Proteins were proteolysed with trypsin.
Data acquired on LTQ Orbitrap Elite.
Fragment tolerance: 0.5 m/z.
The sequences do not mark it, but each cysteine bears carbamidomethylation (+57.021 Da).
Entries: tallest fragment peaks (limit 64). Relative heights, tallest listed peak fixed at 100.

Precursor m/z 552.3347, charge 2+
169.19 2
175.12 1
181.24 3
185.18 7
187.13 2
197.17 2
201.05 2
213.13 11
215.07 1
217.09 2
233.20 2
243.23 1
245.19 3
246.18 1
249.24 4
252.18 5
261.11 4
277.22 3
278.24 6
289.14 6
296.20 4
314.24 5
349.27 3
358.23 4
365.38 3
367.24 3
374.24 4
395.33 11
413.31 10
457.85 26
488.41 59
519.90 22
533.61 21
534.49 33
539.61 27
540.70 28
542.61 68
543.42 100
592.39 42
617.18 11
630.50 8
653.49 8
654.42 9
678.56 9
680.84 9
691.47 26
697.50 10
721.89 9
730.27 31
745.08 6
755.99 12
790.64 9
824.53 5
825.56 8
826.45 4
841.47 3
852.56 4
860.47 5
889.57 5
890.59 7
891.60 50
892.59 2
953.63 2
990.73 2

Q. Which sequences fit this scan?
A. IVTVVPQDTK[+4.0251]
Conf.: almost certain

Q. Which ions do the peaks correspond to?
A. 185.18: a2; 213.13: b2; 252.18: y2; 296.20: b3-18; 314.24: b3; 349.27: y3-18; 367.24: y3; 395.33: b4-18; 413.31: b4; 543.42: precursor-18^2; 592.39: y5; 691.47: y6; 790.64: y7; 824.53: a8; 852.56: b8; 891.60: y8; 892.59: y8+i; 953.63: b9

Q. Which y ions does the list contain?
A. y2, y3, y5, y6, y7 and y8.

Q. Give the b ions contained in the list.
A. b2, b3, b4, b8 and b9.